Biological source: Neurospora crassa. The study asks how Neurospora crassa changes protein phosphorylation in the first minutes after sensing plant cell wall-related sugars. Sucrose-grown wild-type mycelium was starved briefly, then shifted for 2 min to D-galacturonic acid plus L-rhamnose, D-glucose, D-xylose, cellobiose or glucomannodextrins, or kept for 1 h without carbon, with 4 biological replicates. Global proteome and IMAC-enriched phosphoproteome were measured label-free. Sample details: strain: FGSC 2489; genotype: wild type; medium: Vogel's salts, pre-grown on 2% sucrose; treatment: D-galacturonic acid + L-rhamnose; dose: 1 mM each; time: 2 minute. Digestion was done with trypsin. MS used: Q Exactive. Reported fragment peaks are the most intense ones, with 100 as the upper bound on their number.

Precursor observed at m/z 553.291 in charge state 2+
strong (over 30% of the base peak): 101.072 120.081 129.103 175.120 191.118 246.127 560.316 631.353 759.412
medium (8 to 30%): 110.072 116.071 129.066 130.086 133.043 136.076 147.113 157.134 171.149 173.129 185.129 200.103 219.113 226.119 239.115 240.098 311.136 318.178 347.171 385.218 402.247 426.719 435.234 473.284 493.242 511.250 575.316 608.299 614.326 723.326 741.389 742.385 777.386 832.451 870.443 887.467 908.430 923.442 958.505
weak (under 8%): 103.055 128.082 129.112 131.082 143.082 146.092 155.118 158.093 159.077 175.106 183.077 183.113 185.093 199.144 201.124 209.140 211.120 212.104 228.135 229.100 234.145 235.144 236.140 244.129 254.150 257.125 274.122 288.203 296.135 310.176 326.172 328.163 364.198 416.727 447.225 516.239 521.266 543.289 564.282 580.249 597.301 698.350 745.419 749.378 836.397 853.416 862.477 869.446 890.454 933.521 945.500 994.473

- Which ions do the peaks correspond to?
  175.120	y1
288.203	y2
402.247	y3
473.284	y4
560.316	y5
631.353	y6
759.412	y7
887.467	y8
958.505	y9
219.113	b2
347.171	b3
158.093	y1-17
385.218	y3-17
543.289	y5-17
614.326	y6-17
742.385	y7-17
870.443	y8-17
435.234	y8-18^2
191.118	a2
131.082	internal AS-28
159.077	internal AS
200.103	internal AQ
228.135	internal NL
257.125	internal QQ
328.163	internal AQQ
101.072	imm Q
120.081	imm F
129.112	imm R

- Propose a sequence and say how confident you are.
  FAQQASANLR
Probability: 99%

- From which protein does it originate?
  NADH-ubiquinone oxidoreductase 21.3 kDa subunit (B13D24.010, P25710), residues 70 to 79.